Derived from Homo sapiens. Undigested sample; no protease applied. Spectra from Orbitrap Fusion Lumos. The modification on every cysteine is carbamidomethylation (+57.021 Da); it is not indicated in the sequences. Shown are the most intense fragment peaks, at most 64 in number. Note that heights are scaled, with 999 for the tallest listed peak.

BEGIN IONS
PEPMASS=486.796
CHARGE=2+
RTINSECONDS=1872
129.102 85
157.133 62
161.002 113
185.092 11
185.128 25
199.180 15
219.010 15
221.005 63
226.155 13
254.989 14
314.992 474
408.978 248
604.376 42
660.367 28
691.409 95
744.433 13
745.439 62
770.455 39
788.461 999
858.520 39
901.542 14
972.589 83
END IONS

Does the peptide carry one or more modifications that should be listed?
No modifications to list.

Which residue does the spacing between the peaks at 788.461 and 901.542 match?
gap=113.081; residue=leucine or isoleucine (L/I); residue mass=113.084

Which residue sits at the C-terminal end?
K, lysine.

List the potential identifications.
ALPSSIRTK
Probability: 99%

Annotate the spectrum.
y7 (788.461) | y6 (691.409) | y1-18 (129.102) | a2 (157.133) | y5 (604.376) | y7-18 (770.455) | b2 (185.128) | y8 (901.542) | int PS (185.092)

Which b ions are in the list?
b2.